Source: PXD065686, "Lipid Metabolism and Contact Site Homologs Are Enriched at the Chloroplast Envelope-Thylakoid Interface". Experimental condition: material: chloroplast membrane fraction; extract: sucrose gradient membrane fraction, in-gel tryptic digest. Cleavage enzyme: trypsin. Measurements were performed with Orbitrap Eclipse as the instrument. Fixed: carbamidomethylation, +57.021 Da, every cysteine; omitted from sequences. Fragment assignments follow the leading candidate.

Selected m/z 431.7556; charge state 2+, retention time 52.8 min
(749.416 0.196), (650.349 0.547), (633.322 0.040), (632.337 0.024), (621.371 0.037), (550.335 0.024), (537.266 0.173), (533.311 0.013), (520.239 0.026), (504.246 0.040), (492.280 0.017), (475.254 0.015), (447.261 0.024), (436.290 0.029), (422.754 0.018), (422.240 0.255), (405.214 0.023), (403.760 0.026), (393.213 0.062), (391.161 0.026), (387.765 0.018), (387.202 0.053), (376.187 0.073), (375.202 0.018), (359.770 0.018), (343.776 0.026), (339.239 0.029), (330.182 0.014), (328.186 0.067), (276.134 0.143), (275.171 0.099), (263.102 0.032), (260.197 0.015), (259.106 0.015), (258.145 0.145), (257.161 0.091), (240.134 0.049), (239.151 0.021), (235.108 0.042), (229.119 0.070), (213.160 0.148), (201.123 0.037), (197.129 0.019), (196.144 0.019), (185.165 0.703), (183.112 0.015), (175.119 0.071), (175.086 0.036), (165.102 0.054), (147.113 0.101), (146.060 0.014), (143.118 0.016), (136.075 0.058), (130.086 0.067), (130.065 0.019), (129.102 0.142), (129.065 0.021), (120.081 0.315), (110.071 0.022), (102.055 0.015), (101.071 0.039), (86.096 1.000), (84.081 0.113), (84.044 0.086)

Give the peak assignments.
147.113 -> y1 | 275.171 -> y2 | 422.240 -> y3 | 537.266 -> y4 | 650.349 -> y5 | 749.416 -> y6 | 213.160 -> b2 | 129.102 -> y1-18 | 130.086 -> y1-17 | 257.161 -> y2-18 | 258.145 -> y2-17 | 405.214 -> y3-17 | 520.239 -> y4-17 | 632.337 -> y5-18 | 633.322 -> y5-17 | 185.165 -> a2 | 422.754 -> precursor-18^2 | 201.123 -> LD-28 internal | 229.119 -> LD internal | 235.108 -> DF-28 internal | 263.102 -> DF internal | 276.134 -> FQ internal | 328.186 -> VLD internal | 376.187 -> LDF internal | 391.161 -> DFQ internal | 475.254 -> VLDF internal | 504.246 -> LDFQ internal | 84.044 -> immonium Q-17 | 84.081 -> immonium K-17 | 86.096 -> immonium L/I | 101.071 -> immonium Q | 120.081 -> immonium F

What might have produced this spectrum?
IVLDFQK
How sure: 99%

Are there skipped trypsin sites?
Missed sites: 0.

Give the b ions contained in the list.
b2.